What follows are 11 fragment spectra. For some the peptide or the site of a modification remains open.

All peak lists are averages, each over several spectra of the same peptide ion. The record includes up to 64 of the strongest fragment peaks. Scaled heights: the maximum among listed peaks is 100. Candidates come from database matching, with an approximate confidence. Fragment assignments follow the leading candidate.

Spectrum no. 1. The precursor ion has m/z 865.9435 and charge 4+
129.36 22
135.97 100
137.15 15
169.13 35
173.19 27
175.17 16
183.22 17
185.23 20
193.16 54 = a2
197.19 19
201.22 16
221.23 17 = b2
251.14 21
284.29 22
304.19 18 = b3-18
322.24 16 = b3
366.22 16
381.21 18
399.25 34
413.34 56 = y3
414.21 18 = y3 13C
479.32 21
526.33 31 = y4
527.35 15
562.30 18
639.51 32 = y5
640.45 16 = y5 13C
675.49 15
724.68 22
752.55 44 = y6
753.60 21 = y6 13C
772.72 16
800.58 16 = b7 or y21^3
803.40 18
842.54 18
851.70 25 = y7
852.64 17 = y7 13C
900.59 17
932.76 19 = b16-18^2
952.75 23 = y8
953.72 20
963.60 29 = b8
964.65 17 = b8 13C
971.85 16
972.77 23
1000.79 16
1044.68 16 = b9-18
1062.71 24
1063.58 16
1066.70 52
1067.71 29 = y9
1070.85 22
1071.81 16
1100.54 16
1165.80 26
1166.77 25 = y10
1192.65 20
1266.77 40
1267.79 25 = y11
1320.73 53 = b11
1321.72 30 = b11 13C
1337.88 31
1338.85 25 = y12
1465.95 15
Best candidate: GYTVEIHYVEEPVSDYLQATVN[Deamidated]TVLLIHEK
How sure: 0.60
Other contenders: GYTVEIHYVEEPVSDYLQ[Deamidated]ATVNTVLLIHEK (0.35)

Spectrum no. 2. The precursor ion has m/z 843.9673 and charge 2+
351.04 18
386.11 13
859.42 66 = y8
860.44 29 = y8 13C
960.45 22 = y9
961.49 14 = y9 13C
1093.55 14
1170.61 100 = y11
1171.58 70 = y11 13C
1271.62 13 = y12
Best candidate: GTGLSTPLTPSSLSQIK
How sure: 0.90
Other contenders: -

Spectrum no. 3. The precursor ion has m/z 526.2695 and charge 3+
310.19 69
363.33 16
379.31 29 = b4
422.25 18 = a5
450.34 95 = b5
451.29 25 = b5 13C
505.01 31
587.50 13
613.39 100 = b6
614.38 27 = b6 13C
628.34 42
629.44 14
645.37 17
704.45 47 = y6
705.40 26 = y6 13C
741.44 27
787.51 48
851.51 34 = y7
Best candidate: HAGIAYIM[Oxidation]GHSYIK
How sure: 0.90
Other contenders: -

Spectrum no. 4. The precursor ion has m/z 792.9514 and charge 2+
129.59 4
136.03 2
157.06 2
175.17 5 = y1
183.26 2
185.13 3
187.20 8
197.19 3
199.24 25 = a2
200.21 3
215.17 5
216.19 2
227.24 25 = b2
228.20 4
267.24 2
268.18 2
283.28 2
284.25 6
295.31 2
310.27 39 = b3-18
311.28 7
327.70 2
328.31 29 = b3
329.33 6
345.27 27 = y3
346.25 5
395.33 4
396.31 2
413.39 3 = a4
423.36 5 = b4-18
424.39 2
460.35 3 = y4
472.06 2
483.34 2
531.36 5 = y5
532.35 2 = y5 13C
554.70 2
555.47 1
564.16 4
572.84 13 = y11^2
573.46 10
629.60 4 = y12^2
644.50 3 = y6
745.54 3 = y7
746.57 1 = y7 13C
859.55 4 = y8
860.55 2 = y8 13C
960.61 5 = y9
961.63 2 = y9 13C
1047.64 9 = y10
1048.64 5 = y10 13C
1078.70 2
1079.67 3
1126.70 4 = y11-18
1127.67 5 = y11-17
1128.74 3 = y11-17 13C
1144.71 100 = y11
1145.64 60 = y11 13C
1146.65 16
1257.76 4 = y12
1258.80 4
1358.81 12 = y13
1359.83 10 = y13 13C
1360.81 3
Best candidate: IITLPSTNTIADGLR
How sure: 0.99
Other contenders: -

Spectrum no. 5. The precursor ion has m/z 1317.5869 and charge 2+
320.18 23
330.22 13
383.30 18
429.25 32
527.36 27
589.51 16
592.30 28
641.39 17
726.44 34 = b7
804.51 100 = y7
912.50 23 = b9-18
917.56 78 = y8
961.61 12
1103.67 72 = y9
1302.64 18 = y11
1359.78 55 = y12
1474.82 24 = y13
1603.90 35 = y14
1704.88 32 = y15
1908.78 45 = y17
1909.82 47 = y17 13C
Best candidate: GGDM[Oxidation]SYVGFTEDGAQWLVDNTDIK
How sure: 0.90
Other contenders: -

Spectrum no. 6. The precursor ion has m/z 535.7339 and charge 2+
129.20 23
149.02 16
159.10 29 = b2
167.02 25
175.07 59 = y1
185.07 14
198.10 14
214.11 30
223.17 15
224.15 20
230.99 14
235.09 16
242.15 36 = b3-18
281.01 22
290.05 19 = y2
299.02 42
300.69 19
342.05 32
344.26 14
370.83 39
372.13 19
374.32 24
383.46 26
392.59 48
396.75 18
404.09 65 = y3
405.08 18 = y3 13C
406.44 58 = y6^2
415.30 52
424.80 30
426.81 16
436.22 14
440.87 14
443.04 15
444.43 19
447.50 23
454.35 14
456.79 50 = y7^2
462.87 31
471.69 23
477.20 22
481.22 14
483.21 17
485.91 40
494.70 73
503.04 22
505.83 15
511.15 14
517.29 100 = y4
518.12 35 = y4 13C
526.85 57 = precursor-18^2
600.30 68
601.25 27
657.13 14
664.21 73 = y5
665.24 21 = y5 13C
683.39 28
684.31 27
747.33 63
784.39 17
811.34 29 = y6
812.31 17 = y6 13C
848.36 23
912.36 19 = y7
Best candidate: GTTM[Oxidation]M[Oxidation]LNDR
How sure: 0.99
Other contenders: -

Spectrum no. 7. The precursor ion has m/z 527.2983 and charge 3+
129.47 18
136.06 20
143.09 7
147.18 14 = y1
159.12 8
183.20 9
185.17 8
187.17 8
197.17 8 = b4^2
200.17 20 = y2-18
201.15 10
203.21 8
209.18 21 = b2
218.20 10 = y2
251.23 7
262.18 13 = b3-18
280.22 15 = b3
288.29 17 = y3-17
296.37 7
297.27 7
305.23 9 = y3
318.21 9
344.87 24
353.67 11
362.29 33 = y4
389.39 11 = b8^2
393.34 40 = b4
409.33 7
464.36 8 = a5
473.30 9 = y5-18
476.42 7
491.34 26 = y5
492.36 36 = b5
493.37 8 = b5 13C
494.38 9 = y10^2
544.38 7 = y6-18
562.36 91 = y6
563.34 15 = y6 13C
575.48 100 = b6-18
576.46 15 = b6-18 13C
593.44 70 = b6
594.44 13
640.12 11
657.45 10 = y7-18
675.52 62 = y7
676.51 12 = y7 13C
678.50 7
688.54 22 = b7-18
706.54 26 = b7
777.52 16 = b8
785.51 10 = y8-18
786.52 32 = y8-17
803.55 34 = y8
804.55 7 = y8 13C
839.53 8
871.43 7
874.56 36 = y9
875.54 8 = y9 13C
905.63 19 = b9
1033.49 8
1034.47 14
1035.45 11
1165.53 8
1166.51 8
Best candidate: HAALVTIAQIAEGSAK
How sure: 0.99
Other contenders: -

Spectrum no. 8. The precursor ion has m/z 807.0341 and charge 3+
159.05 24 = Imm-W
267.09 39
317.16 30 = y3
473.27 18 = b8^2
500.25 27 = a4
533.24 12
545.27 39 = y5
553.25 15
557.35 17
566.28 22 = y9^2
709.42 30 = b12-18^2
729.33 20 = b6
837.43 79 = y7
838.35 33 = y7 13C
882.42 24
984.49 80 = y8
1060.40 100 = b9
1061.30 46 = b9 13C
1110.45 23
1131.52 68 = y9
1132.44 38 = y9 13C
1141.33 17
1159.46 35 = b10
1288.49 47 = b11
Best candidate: FGHWNSTDDVEFFEYVEAVK
How sure: 0.90
Other contenders: -

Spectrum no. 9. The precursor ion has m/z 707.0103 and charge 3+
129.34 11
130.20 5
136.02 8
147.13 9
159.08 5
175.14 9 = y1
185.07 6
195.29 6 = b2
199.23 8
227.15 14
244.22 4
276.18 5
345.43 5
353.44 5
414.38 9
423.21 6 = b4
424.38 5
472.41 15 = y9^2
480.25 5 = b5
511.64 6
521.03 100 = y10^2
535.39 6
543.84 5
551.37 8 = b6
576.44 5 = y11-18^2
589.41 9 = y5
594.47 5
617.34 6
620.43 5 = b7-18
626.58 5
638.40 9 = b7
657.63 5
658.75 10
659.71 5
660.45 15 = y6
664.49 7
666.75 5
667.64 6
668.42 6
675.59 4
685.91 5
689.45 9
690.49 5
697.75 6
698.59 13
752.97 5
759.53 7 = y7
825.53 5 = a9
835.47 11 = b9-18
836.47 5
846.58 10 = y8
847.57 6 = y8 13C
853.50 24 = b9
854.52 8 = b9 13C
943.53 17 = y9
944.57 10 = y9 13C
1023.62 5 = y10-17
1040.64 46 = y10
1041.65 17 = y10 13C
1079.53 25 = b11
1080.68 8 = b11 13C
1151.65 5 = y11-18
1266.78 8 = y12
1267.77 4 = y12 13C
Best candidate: HGLN[Deamidated]GASSQPEPPSVASQQAR
How sure: 0.99
Other contenders: -

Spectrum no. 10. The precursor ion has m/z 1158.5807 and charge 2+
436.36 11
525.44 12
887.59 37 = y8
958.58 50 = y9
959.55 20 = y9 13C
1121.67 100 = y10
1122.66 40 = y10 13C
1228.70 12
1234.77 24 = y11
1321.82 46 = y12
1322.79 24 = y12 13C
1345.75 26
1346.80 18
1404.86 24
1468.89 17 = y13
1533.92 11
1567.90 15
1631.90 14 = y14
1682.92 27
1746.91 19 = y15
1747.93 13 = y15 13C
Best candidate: GVVTNVDYM[Oxidation]SIYASDLVQAVR
How sure: 0.90
Other contenders: -

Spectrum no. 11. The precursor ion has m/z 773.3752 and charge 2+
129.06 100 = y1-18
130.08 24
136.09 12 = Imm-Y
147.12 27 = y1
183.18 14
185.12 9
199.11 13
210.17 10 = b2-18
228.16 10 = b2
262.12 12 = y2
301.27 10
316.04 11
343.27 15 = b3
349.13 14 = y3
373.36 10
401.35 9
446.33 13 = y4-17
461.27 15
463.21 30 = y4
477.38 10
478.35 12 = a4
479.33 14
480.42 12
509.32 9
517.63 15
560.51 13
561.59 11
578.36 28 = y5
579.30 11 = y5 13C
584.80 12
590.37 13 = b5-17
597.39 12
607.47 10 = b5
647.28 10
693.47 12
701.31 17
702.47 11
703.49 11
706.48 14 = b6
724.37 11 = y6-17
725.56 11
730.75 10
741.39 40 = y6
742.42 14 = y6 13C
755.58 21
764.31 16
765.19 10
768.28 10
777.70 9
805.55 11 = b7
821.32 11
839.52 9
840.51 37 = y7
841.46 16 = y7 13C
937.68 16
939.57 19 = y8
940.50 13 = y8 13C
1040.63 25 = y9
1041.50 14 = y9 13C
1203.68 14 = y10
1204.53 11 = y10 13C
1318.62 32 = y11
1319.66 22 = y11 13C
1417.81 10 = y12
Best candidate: KVDYTVVYDNSDK
How sure: 0.99
Other contenders: -

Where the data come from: Species of origin: Zea mays. Fragmentation was done with HCD. Low-resolution MS/MS; allow 0.5 m/z on fragment masses.